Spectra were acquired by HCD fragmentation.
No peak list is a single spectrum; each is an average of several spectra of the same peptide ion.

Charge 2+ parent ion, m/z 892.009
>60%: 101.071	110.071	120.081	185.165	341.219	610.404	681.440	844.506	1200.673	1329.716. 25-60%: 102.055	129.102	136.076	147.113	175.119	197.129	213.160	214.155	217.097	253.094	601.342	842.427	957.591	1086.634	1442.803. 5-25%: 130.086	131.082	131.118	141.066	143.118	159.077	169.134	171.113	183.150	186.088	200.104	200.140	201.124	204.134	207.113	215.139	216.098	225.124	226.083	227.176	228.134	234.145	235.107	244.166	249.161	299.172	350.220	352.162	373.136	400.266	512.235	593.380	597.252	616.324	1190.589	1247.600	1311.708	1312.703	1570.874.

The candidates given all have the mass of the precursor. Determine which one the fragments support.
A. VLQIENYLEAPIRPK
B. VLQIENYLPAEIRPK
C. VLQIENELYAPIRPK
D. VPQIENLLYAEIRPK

(C)
b and y ions matched in the spectrum: 12 for A, 10 for B, 14 for C and 4 for D.

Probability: 0.99
Annotated peaks:
mz,ion
101.071,immonium Q
102.055,immonium E
129.102,y1-H2O
130.086,y1-NH3
136.076,immonium Y
147.113,y1
185.165,a2
207.113,internal YA-CO
213.160,b2
235.107,internal YA
244.166,y2
341.219,b3
373.136,internal ENE
400.266,y3
593.380,y5-NH3
610.404,y5
681.440,y6
844.506,y7
957.591,y8
1086.634,y9
1200.673,y10
1311.708,y11-H2O
1312.703,y11-NH3
1329.716,y11
1442.803,y12
1570.874,y13